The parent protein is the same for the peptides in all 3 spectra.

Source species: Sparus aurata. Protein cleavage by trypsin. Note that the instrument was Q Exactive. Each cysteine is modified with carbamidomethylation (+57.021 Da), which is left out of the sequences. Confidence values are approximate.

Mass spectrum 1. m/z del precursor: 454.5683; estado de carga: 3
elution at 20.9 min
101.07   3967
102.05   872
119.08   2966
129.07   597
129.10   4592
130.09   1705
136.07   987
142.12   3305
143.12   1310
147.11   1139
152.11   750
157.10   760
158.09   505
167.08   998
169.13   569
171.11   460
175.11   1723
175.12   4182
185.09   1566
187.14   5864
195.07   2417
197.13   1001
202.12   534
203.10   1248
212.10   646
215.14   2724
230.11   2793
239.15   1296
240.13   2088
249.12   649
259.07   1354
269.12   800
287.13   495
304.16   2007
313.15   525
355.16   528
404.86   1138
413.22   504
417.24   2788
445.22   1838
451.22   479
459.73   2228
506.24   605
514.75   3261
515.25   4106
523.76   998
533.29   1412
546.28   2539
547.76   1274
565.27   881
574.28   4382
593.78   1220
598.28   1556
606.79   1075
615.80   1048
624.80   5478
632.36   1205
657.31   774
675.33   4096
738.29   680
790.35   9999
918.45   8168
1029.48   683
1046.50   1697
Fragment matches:
175.12,y1
304.16,y2
417.24,y3
546.28,y4
675.33,y5
790.35,y6
918.45,y7
459.73,y7++
1046.50,y8
523.76,y8++
574.28,y9++
624.80,y10++
215.14,b2
158.09,y1-NH3
287.13,y2-NH3
657.31,y5-H2O
451.22,y7-NH3++
1029.48,y8-NH3
514.75,y8-H2O++
515.25,y8-NH3++
565.27,y9-H2O++
615.80,y10-H2O++
197.13,b2-H2O
187.14,a2
175.11,internal TT-CO
185.09,internal TT-H2O
202.12,internal TQ-CO
203.10,internal TT
212.10,internal TQ-H2O
230.11,internal TQ
101.07,imm(Q)
102.05,imm(E)
Interpretation: ITTQKDEEIER
Match probability: 0.99

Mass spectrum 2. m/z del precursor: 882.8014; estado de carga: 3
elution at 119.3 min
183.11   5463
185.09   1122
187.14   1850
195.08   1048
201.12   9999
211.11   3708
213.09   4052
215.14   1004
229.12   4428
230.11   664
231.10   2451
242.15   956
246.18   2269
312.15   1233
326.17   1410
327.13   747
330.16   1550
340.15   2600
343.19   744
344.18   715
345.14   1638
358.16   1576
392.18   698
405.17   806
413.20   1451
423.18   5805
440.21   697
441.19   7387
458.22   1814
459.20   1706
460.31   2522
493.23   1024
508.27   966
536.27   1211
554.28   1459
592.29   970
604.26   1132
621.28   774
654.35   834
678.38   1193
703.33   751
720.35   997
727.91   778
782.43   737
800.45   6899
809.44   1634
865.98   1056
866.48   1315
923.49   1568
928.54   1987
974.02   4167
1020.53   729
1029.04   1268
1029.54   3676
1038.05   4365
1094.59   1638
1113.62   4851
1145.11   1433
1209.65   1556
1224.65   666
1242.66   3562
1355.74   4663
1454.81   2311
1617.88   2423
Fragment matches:
246.18,y2
460.31,y4
800.45,y7
928.54,y8
1113.62,y10
1242.66,y11
1355.74,y12
678.38,y12++
1454.81,y13
727.91,y13++
1617.88,y14
809.44,y14++
865.98,y15++
923.49,y16++
974.02,y17++
1038.05,y18++
1094.59,y19++
1145.11,y20++
229.12,b2
358.16,b3
459.20,b4
343.19,y6-H2O++
782.43,y7-H2O
1224.65,y11-H2O
1029.04,y18-H2O++
1029.54,y18-NH3++
211.11,b2-H2O
340.15,b3-H2O
441.19,b4-H2O
554.28,b5-H2O
201.12,a2
330.16,a3
187.14,internal TI-CO
213.09,internal ET-H2O
215.14,internal TI
230.11,internal QT
231.10,internal ET
242.15,internal IQ
326.17,internal ETI-H2O
327.13,internal QTD-H2O
344.18,internal ETI
345.14,internal QTD
392.18,internal DIY
458.22,internal IQTD
493.23,internal TDIY
654.35,internal PQDTIV
866.48,y15++ isotope
Interpretation: EVETIQTDIYVLEGQKPQDTIVK
Match probability: 0.99

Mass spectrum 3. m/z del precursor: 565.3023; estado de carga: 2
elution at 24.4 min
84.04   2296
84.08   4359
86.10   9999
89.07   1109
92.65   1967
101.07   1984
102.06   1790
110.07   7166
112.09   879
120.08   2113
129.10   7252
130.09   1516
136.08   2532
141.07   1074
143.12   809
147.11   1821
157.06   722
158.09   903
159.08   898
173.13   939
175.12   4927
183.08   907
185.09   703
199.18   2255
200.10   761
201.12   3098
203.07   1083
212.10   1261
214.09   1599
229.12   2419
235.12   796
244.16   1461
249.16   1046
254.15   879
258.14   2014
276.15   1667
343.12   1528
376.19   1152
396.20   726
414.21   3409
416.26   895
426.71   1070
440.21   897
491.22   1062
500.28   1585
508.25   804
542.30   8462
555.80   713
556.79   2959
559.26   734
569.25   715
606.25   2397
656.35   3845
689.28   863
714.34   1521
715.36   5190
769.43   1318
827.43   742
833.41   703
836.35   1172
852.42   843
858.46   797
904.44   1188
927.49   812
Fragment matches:
175.12,y1
416.26,y3
858.46,y7
714.34,b6
827.43,b7
414.21,b7++
158.09,y1-NH3
769.43,y6-H2O
556.79,precursor-NH3++
84.04,imm(E-H2O)
86.10,imm(L/I)
101.07,imm(Q)
102.06,imm(E)
112.09,imm(R-NH3)
Interpretation: RDAELEIQR
Match probability: 0.90

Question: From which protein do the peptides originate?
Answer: Periplakin (PPL, A0A671V0I1).